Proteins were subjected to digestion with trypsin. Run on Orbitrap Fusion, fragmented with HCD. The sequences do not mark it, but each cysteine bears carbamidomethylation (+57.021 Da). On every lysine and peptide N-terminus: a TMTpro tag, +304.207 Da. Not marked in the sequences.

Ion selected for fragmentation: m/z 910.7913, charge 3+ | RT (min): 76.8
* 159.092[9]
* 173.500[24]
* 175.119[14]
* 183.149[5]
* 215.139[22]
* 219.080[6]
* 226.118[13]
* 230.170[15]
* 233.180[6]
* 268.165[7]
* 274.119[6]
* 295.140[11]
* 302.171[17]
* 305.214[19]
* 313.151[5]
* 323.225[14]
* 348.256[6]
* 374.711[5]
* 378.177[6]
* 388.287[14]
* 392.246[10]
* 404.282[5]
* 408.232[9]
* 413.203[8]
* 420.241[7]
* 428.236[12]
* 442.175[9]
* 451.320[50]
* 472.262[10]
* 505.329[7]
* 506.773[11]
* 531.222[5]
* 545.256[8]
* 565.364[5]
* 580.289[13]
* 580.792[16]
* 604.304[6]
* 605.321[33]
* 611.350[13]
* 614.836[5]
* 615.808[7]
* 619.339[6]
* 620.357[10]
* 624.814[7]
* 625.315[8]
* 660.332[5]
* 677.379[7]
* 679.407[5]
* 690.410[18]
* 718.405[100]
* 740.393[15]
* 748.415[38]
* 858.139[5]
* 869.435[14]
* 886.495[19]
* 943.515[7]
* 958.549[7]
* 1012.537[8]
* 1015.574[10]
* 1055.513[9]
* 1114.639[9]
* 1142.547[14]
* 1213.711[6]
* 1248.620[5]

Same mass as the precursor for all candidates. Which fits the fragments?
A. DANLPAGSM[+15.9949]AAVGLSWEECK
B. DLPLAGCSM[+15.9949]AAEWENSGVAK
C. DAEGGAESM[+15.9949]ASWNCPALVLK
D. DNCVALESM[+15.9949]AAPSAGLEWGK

Answer: A
The counts of b and y ions that match are 12 for A, 2 for B, 2 for C and 2 for D.

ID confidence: 99%
Marked peaks:
imm W: 159.092
int. PAG: 226.118
cleaved tag: 305.214
int. PAGS: 313.151
a1: 392.246
b1: 420.241
y1: 451.320
int. PAGSM[+15.9949]A: 531.222
b3: 605.321
y2: 611.350
a4: 690.410
b4: 718.405
y3: 740.393
y4: 869.435
b6: 886.495
b7: 943.515
b8-H2O: 1012.537
y5: 1055.513
y6: 1142.547
b10: 1248.620